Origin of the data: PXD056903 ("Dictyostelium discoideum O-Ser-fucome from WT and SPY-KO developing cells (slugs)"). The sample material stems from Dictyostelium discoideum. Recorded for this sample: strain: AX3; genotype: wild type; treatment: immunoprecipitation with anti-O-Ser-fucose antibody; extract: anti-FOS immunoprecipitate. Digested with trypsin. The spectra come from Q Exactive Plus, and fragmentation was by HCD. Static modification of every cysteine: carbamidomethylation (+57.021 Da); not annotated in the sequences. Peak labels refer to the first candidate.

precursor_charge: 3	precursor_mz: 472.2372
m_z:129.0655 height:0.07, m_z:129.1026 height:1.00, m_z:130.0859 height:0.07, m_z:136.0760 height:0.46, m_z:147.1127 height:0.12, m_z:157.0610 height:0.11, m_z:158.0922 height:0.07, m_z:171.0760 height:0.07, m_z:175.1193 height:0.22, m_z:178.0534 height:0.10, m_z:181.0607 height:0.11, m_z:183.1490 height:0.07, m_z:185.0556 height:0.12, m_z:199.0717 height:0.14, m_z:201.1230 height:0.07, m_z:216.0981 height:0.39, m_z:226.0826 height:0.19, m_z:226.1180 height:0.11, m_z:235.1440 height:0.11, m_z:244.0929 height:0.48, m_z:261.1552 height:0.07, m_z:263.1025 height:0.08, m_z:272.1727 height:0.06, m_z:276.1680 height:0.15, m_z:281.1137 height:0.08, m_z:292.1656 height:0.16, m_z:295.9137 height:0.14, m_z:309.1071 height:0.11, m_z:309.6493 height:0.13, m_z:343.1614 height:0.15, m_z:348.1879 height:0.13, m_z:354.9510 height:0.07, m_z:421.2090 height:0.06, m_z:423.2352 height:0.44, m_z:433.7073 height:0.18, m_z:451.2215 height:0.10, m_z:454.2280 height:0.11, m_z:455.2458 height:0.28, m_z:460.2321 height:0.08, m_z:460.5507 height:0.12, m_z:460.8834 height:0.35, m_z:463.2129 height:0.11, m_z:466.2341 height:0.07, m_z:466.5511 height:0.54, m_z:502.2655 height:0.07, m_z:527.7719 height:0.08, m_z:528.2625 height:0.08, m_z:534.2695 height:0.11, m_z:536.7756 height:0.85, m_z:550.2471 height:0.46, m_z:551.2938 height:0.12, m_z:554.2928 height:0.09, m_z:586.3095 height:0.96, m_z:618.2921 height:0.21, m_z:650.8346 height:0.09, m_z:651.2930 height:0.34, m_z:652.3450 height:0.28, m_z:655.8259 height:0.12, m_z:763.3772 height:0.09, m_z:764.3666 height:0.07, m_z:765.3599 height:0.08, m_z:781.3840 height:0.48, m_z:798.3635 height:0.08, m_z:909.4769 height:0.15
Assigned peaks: 175.1193 (y1) | 276.1680 (y2) | 423.2352 (y3) | 551.2938 (y4) | 652.3450 (y5) | 781.3840 (y6) | 909.4769 (y7) | 455.2458 (y7++) | 536.7756 (y8++) | 586.3095 (y9++) | 650.8346 (y10++) | 244.0929 (b2) | 343.1614 (b3) | 158.0922 (y1-NH3) | 534.2695 (y4-NH3) | 527.7719 (y8-H2O++) | 528.2625 (y8-NH3++) | 226.0826 (b2-H2O) | 216.0981 (a2) | 466.2341 (parent-H2O+++) | 292.1656 (internal YK) | 421.2090 (internal YKE) | 136.0760 (imm. Y)
First choice: NEVYKETQFTR (99%)
Mass error: +0.7 ppm | Bond coverage: 10 of 10 | Protein: RCR-type E3 ubiquitin transferase (DDB_G0284853, Q54P29) | Protein positions: 697-707 | Observed mass: 1413.690 Da
Likely also present: KLDNM[+15.9949]FTSDSNK/3 at m/z 472.55, with 147.1127 (y1) | 261.1552 (y2) | 348.1879 (y3) | 463.2129 (y4) | 550.2471 (y5) | 618.2921 (b5) | 651.2930 (y6) | 765.3599 (b6) | 798.3635 (y7)